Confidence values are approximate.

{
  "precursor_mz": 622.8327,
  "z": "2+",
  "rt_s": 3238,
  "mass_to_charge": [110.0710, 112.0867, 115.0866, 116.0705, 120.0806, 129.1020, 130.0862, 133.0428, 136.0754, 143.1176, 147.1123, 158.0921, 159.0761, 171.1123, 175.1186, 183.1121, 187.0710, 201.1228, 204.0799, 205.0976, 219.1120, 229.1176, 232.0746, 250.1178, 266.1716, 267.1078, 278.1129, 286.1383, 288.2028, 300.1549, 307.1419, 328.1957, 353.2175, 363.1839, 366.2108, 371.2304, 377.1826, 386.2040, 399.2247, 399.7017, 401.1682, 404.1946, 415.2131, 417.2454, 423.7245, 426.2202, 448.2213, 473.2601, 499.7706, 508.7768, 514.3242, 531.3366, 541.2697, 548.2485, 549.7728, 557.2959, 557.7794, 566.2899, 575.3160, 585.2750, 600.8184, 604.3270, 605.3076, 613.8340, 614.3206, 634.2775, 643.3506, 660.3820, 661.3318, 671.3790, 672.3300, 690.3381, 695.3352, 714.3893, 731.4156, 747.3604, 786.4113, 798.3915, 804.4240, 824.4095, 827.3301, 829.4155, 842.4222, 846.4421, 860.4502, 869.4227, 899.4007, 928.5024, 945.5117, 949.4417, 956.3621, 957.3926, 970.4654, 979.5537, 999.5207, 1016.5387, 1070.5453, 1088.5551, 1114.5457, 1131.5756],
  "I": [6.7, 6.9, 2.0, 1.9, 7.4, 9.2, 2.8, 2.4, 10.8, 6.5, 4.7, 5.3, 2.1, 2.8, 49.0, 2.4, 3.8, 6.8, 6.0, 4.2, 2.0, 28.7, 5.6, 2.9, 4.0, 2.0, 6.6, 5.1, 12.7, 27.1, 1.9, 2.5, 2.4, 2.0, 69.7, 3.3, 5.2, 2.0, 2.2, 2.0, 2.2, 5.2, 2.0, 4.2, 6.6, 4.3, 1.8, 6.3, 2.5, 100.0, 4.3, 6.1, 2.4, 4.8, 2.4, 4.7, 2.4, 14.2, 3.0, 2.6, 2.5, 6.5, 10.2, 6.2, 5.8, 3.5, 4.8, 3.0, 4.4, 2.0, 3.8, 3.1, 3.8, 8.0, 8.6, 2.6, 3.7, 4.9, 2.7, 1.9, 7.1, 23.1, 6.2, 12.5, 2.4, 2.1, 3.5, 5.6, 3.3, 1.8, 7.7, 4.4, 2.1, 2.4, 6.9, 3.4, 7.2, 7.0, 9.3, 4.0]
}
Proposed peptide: IDAVDAETVRR - almost certain, 99%
Modifications: none
Chemical formula: C51H89N17O19
Precursor mass error: -1.0 ppm
Cleavages seen: 8 of 10
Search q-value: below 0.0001
Organism: Mus musculus
Residues whose order the peaks leave open: T8-R10
What each peak is: 112.0867 is immonium R-NH3 | 143.1176 is internal AV-CO | 158.0921 is y1-NH3 | 159.0761 is internal DA-CO | 171.1123 is internal AV | 175.1186 is y1 | 187.0710 is internal DA | 201.1228 is a2 | 229.1176 is b2 | 286.1383 is internal DAV | 300.1549 is b3 | 366.2108 is y6^2 | 371.2304 is a4 | 399.2247 is b4 | 401.1682 is internal DAVD | 415.2131 is y7-NH3^2 | 423.7245 is y7^2 | 473.2601 is y8^2 | 499.7706 is y9-H2O^2 | 508.7768 is y9^2 | 531.3366 is y4 | 557.7794 is y10-NH3^2 | 566.2899 is y10^2 | 614.3206 is precursor-NH3^2 | 643.3506 is y5-NH3 | 660.3820 is y5 | 714.3893 is y6-NH3 | 731.4156 is y6 | 829.4155 is y7-NH3 | 846.4421 is y7 | 945.5117 is y8 | 999.5207 is y9-NH3 | 1016.5387 is y9 | 1070.5453 is b10 | 1114.5457 is y10-NH3 | 1131.5756 is y10
Another precursor seems to contribute: FGATAHLGSPC[+57.0215]K (2+), giving 147.1123 is y1 | 205.0976 is b2 | 307.1419 is y2 | 377.1826 is b4 | 404.1946 is y3 | 448.2213 is b5 | 548.2485 is y5 | 585.2750 is b6 | 661.3318 is y6 | 798.3915 is y7 | 869.4227 is y8

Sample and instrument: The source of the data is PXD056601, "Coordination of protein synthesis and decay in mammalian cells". In terms of species, the sample is from Mus musculus. Digestion: trypsin. Acquired on Orbitrap Exploris 480 with HCD.